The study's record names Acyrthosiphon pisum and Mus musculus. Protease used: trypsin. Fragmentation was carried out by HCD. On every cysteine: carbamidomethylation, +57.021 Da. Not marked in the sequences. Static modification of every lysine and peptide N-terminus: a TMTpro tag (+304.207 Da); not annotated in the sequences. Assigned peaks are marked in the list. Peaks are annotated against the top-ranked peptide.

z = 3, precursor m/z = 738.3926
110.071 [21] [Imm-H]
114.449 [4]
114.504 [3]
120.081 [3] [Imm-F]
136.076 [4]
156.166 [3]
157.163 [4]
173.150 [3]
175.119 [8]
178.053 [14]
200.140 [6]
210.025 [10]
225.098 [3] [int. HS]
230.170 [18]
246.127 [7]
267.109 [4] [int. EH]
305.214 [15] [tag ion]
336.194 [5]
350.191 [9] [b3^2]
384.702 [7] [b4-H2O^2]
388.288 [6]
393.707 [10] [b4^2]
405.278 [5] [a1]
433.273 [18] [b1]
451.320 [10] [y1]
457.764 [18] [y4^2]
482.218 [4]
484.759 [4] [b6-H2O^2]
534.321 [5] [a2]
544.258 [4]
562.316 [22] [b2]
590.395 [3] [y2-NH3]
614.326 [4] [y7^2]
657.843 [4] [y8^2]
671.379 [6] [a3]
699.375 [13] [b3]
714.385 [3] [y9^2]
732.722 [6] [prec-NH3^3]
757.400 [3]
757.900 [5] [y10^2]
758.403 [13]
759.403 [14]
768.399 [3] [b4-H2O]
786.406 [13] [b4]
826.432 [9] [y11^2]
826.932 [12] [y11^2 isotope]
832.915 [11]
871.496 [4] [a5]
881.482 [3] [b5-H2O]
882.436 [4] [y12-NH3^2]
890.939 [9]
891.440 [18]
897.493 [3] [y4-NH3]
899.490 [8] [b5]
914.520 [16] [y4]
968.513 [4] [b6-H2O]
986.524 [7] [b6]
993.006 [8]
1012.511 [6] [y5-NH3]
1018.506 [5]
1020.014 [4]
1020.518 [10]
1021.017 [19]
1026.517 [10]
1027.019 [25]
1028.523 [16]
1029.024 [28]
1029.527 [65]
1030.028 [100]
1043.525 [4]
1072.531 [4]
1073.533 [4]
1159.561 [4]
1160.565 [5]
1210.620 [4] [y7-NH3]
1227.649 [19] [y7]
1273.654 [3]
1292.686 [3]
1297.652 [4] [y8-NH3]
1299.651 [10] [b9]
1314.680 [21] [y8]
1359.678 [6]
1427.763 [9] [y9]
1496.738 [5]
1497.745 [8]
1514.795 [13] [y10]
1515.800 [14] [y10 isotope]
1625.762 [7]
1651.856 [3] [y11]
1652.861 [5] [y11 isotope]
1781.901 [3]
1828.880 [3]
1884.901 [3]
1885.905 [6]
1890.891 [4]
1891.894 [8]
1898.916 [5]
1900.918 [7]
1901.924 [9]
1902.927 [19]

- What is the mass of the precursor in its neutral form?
  Multiplying (m/z − 1.00728) by 3 gives a neutral mass of 2212.156 Da.

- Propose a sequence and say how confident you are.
  QEHSISPTDFCRK
Confidence: almost certain

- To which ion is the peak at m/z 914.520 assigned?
  m/z 914.520 = y4; the last 4 residues (FCRK), charge 1+.

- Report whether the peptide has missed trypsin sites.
  Missed cleavages: 1; C-terminal to R12.

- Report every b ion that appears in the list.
  b1, b2, b3, b4, b5, b6 and b9.